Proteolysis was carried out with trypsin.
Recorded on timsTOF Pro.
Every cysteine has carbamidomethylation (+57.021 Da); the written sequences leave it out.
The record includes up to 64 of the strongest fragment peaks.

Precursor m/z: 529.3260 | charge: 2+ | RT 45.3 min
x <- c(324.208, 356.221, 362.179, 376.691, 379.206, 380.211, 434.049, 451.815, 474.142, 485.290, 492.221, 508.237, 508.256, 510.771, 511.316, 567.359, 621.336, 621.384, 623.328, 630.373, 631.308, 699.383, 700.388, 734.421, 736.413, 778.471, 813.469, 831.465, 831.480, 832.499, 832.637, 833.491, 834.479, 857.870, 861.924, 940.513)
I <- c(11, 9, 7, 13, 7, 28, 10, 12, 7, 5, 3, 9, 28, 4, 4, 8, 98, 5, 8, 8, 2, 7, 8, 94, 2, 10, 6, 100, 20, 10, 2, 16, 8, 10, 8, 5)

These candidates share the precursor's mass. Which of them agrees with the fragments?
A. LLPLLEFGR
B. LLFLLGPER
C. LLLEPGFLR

Answer: A, LLPLLEFGR.

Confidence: confident
Peak assignments: {"y3": 379.206, "y4": 508.256, "y5": 621.336, "y6": 734.421, "y7": 831.465, "y3-17": 362.179, "y7-18": 813.469, "int. LLE": 356.221}